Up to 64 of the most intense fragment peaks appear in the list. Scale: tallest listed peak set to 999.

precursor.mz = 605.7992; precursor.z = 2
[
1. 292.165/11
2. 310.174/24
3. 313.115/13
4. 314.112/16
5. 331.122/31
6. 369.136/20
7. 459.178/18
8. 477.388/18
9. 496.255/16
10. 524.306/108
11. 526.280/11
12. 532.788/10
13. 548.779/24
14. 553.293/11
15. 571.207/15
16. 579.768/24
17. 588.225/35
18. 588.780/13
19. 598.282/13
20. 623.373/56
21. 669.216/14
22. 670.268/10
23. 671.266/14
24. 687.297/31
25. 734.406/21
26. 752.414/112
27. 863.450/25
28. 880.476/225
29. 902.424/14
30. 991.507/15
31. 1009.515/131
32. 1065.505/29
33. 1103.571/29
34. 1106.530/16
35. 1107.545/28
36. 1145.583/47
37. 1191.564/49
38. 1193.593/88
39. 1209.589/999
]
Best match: NSEQEVK[+86.0368]YK
How sure: 90%
Molecular formula: C52H83N13O20
Calculated monoisotopic mass: 1209.5877 Da
Intensity explained: 39%
Cleavages seen: 7 of 8
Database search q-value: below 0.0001
Protein match: Ral GTPase-activating protein subunit beta (Ralgapb, Q8BQZ4)
Position in protein: 864-872
Protein's organism: Mus musculus
Neutral mass: 1209.584 Da
Interpreted peaks: 292.165 is y_2-H2O | 310.174 is y_2 | 313.115 is b_3-H2O | 331.122 is b_3 | 459.178 is b_4 | 496.255 is y_7-H2O++ | 524.306 is y_3 | 548.779 is y_8++ | 571.207 is b_5-NH3 | 588.225 is b_5 | 623.373 is y_4 | 670.268 is b_6-NH3 | 687.297 is b_6 | 734.406 is y_5-H2O | 752.414 is y_5 | 863.450 is y_6-NH3 | 880.476 is y_6 | 991.507 is y_7-H2O | 1009.515 is y_7

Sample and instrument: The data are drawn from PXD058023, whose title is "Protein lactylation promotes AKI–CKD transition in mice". Sample species: Mus musculus. Experimental condition: material: kidney. Proteolysis was carried out with trypsin. Which instrument? timsTOF Pro. These are deconvoluted peaks, so an ion of higher charge, the precursor included, can appear at its 1+ m/z.